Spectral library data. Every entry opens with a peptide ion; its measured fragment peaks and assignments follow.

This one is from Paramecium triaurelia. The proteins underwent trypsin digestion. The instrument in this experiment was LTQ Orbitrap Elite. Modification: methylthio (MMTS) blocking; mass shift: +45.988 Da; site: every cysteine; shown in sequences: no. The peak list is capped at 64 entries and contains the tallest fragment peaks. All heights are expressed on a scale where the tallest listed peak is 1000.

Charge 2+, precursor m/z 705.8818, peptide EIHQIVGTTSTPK
110.071 : 94 Imm-H
129.102 : 29 y1-H2O
136.076 : 397
147.113 : 18 y1
150.058 : 40
152.054 : 26
157.062 : 16
175.095 : 24
203.066 : 43
215.139 : 38 a2
219.102 : 39
223.107 : 43
226.155 : 23 y2-H2O
237.106 : 272
239.090 : 145
244.165 : 206 y2
247.107 : 47
251.105 : 250
258.108 : 35
266.124 : 60
268.092 : 325
270.097 : 62
286.103 : 1000
288.108 : 208
304.113 : 388
306.118 : 97
328.113 : 28
334.139 : 68
352.149 : 78
355.132 : 39
362.181 : 52 b3-H2O
373.134 : 42
380.192 : 140 b3
384.141 : 63
395.156 : 22
397.207 : 31
402.153 : 162
405.152 : 35
421.171 : 78
423.179 : 43
431.159 : 44
439.182 : 90
441.185 : 51
449.166 : 284
451.172 : 181
467.177 : 98
469.181 : 57
485.190 : 133
490.232 : 46
508.244 : 97
518.188 : 71
536.198 : 91
538.202 : 73
554.209 : 91
556.213 : 77
584.819 : 59 y11++
621.336 : 73 b5
691.361 : 83 y7
790.430 : 115 y8
903.514 : 130 y9
1031.571 : 150 y10
P(correct): 99%

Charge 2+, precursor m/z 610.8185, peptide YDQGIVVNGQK
101.070 : 158 Imm-Q
129.100 : 52
133.060 : 23
136.075 : 673 Imm-Y
147.103 : 91
178.049 : 33
186.087 : 56 int(QG)
207.112 : 36
233.091 : 96
244.092 : 86 int(DQ)
251.102 : 255 a2
254.149 : 38
258.145 : 25 y2-NH3
267.106 : 23
275.171 : 32 y2
279.097 : 284 b2
282.141 : 28
284.085 : 24
293.076 : 38
296.124 : 84
299.168 : 73
301.113 : 110 int(DQG)
322.690 : 20 y6++
324.155 : 50
329.109 : 67
332.192 : 149 y3
353.213 : 91
369.199 : 41
379.167 : 50
381.211 : 81
389.143 : 26 b3-H2O
399.198 : 25 int(VNGQ)
401.144 : 33
407.156 : 128 b3
414.198 : 51 int(DQGI)
429.201 : 87
438.267 : 79
446.226 : 463
454.251 : 18
462.765 : 440
464.177 : 184 b4
471.772 : 64 y9++
480.284 : 20
498.263 : 18
511.767 : 53
514.226 : 48
528.278 : 65 y5-NH3
532.241 : 48
545.304 : 536 y5
549.267 : 102 a5
577.261 : 69 b5
601.805 : 74
627.346 : 67 y6-NH3
644.373 : 1000 y6
648.337 : 19 a6
676.329 : 25 b6
757.459 : 247 y7
797.453 : 60 y8-NH3
814.479 : 903 y8
925.512 : 264 y9-NH3
942.539 : 249 y9
1022.522 : 37
1040.538 : 79 y10-NH3
1057.564 : 294 y10
P(correct): 99%

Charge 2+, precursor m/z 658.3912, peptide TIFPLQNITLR
120.080 : 102 Imm-F
129.102 : 22
136.075 : 15
147.113 : 12
159.092 : 39
175.118 : 30 y1
183.149 : 40 int(PL-CO)
187.144 : 432 a2
211.144 : 36 int(PL)
215.139 : 429 b2
217.132 : 24
242.185 : 17
250.120 : 11
288.202 : 18 y2
305.129 : 25
317.186 : 22
322.155 : 149
331.195 : 22
339.203 : 24 int(PLQ)
350.150 : 146
358.212 : 19 int(IFP)
362.206 : 47 b3
389.251 : 41 y3
463.234 : 92
477.790 : 485 y8++
484.299 : 56
551.324 : 504 y9++
565.833 : 65
613.331 : 250
616.380 : 92 y5
650.361 : 72
741.427 : 103
744.438 : 185 y6
854.511 : 111
857.522 : 170 y7
954.574 : 1000 y8
967.595 : 156
1101.643 : 390 y9
P(correct): 99%

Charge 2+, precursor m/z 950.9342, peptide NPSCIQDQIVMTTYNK
129.102 : 98 y1-H2O
147.112 : 72 y1
184.107 : 188 a2
195.076 : 142 b2-NH3
212.103 : 611 b2
237.058 : 77
244.117 : 103
261.155 : 339 y2
265.084 : 124
281.122 : 325 b3-H2O
282.097 : 104
299.134 : 204 b3
316.094 : 67
334.091 : 125 int(PSC)
350.126 : 50
357.176 : 52 int(IQD)
368.157 : 58
372.145 : 65
403.111 : 65
412.108 : 141
419.173 : 78
424.219 : 320 y3
430.119 : 460 b4-H2O
448.133 : 352 b4
481.242 : 77
485.190 : 132
525.267 : 441 y4
533.221 : 149 a5
544.190 : 191 b5-NH3
561.216 : 287 b5
572.761 : 57
575.235 : 102 int(PSCIQ)
578.243 : 57
584.305 : 57
626.315 : 594 y5
672.247 : 89 b6-NH3
689.271 : 183 b6
739.342 : 56 y6-H2O
757.356 : 804 y6
787.285 : 52
804.304 : 141 b7
818.312 : 55
856.424 : 760 y7
884.901 : 140 y15-H2O++
893.913 : 765 y15++
915.333 : 85 b8-NH3
932.363 : 140 b8
933.407 : 248
941.928 : 320 p-H2O++
969.511 : 334 y8
1028.424 : 124 b9-NH3
1030.470 : 61
1045.444 : 219 b9
1080.545 : 123 y9-NH3
1097.567 : 337 y9
1127.485 : 82 b10-NH3
1144.508 : 161 b10
1194.575 : 67 y10-H2O
1212.594 : 828 y10
1323.630 : 284 y11-NH3
1340.653 : 1000 y11
1453.739 : 459 y12
1602.733 : 497 y13
1689.764 : 210 y14
P(correct): 99%